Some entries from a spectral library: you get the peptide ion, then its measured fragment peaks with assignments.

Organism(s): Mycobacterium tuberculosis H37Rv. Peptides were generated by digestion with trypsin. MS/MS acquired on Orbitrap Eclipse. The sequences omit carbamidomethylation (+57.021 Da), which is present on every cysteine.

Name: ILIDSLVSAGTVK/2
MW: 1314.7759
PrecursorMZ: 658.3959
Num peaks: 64
120.081 8
147.113 3 y1
149.060 3
169.097 3
171.076 4
175.119 4
181.663 4
199.181 68 a2
201.123 4 int(SL)
227.176 48 b2
229.119 4 int(ID)
242.115 5
246.182 3 y2
263.139 2
288.204 16
291.134 4
298.140 7 int(IDS-H2O)
299.137 7
316.151 7 int(IDS)
317.147 11
340.260 3 b3
342.203 4 int(LID)
342.707 6
347.230 3 y3
398.206 4
404.251 9 y4
411.224 6
415.218 2 int(DSLV)
418.209 3
419.195 3
426.751 4
428.194 6
429.235 7 int(LIDS)
436.221 8
446.205 3
455.288 3 b4
464.215 2
474.263 2
475.289 8 y5
524.308 5 b5-H2O
528.303 3
542.320 4 b5
562.321 31 y6
661.390 32 y7
663.385 2
684.405 16
713.357 3
755.440 5
774.473 12 y8
812.426 2
826.430 3
835.473 2
843.493 2 y9-H2O
852.495 100
861.505 30 y9
908.485 3
958.522 5 y10-H2O
976.532 66 y10
999.560 4
1056.584 8
1071.603 7 y11-H2O
1089.615 71 y11
1127.625 4
1202.702 10 y12
Posterior probability: 99%